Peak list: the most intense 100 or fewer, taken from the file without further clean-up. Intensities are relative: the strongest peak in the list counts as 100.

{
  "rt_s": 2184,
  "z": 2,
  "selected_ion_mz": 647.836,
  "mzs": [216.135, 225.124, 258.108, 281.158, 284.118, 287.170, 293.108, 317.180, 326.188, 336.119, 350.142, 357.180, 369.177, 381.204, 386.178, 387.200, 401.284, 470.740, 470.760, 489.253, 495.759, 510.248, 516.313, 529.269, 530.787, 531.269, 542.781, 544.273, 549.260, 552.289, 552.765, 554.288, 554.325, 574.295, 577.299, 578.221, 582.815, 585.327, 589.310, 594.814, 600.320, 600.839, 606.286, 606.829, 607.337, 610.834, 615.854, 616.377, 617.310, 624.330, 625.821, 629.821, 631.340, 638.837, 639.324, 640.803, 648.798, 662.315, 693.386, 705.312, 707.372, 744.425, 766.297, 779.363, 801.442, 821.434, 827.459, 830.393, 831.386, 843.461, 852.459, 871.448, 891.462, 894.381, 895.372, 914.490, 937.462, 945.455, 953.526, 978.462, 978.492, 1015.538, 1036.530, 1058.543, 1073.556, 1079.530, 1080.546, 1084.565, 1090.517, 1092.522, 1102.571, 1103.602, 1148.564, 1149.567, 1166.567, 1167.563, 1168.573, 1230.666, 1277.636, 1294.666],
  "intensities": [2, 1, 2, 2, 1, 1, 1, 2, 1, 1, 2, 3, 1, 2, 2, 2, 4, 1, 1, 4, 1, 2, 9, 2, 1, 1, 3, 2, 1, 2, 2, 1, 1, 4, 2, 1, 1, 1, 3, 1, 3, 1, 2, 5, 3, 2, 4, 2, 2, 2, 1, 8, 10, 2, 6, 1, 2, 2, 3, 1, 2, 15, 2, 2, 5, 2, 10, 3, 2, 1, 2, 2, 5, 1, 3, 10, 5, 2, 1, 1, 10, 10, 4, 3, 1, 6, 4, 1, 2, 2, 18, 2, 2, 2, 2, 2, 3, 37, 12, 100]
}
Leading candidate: KSTSM[+15.9949]LDDILR
Conf.: near certain, 99%
Modified residues: oxidation on M5; Elemental formula: C53H95N15O20S; Intensity explained: 52%; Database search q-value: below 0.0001; Stretches of unproven order: I9-R11
Peak identities: 216.135 b2, 317.180 b3, 401.284 y3, 516.313 y4, 531.269 y9-H2O²⁺, 631.340 y5, 638.837 precursor-H2O²⁺, 639.324 precursor-NH3²⁺, 744.425 y6, 779.363 b7, 827.459 y7-CH4SO, 891.462 y7, 894.381 b8, 914.490 y8-CH4SO, 978.492 y8, 1015.538 y9-CH4SO, 1079.530 y9, 1102.571 y10-CH4SO, 1148.564 y10-H2O, 1149.567 y10-H2O iso1, 1166.567 y10, 1167.563 y10 iso1, 1294.666 precursor

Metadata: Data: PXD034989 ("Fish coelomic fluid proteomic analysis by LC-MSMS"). Peptides were generated by digestion with trypsin. The data come from timsTOF Pro.